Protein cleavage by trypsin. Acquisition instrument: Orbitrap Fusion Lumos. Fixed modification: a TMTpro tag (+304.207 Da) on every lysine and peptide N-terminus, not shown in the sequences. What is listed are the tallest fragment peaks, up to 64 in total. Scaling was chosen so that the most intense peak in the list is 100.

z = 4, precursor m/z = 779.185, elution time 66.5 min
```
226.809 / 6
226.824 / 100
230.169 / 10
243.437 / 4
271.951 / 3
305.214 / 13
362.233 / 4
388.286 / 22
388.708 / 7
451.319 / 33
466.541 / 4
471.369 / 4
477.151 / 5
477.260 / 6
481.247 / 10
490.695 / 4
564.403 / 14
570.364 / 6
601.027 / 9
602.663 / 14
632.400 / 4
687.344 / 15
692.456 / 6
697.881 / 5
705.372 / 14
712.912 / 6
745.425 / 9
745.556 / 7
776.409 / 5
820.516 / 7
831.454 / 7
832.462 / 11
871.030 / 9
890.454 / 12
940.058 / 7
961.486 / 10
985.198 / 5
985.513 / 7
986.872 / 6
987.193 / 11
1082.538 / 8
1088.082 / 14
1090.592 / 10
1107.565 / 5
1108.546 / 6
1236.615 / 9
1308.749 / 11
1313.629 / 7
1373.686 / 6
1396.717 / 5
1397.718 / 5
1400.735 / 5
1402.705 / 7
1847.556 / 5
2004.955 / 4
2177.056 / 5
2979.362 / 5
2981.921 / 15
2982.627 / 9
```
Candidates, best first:
1) GDIDANAFQHKPYLDQQLK (fair)
2) GDIDANAFQHKPYLDQQIK (speculative)
The I/L forms fit the peaks equally well.
Neutral mass: 3112.711 Da
Assigned peaks, taking the likeliest candidate: 451.319 y(1), 564.403 y(2), 692.456 y(3), 820.516 y(4), 1308.749 y(8), 871.030 y(9)++, 362.233 b(1), 477.260 b(2), 705.372 b(4), 776.409 b(5), 890.454 b(6), 961.486 b(7), 1108.546 b(8), 1236.615 b(9), 1373.686 b(10), 687.344 b(10)++, 602.663 b(11)+++, 305.214 tag ion